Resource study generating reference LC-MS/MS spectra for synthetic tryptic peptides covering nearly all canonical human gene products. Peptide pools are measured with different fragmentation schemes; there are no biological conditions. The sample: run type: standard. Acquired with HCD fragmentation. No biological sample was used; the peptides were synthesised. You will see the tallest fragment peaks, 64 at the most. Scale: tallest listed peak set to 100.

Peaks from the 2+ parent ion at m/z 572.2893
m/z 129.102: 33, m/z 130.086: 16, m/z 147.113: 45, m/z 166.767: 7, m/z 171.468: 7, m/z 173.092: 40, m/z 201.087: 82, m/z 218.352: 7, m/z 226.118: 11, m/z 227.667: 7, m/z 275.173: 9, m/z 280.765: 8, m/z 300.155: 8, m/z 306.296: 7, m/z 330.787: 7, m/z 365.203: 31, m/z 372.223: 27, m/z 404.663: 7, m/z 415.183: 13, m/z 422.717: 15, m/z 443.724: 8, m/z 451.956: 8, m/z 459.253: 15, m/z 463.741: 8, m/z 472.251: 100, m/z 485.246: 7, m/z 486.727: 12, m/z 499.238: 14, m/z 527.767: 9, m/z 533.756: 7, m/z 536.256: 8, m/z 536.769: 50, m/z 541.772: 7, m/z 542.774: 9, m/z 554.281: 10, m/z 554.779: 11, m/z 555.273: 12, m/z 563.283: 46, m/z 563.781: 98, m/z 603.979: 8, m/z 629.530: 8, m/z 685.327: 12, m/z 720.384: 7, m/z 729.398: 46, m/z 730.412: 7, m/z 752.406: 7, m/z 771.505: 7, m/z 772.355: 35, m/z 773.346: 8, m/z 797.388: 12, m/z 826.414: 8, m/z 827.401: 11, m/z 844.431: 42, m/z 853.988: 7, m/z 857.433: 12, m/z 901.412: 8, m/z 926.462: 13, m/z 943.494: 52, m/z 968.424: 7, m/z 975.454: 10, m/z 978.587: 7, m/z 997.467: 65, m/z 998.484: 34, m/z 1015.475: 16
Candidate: AEVDNRSPQK
ID confidence: 99%
Alternatives: -
Formula: C46H78N16O18 | Precursor mass error: -3.5 ppm | Matched intensity: 75% | Bonds covered: 8 of 9 | Stretches of unproven order: N5-R6
Annotated peaks: y1-H2O at 129.102, y1-NH3 at 130.086, y1 at 147.113, a2 at 173.092, b2 at 201.087, PQ internal at 226.118, y2 at 275.173, b3 at 300.155, y6(2+) at 365.203, y3 at 372.223, b4 at 415.183, y7(2+) at 422.717, y4 at 459.253, y8-NH3(2+) at 463.741, y8(2+) at 472.251, VDNR internal at 485.246, b9(2+) at 499.238, y9-H2O(2+) at 527.767, y9(2+) at 536.769, precursor-H2O(2+) at 563.283, precursor-NH3(2+) at 563.781, b6 at 685.327, y6 at 729.398, b7 at 772.355, y7-H2O at 826.414, y7-NH3 at 827.401, y7 at 844.431, y8-NH3 at 926.462, y8 at 943.494, b9 at 997.467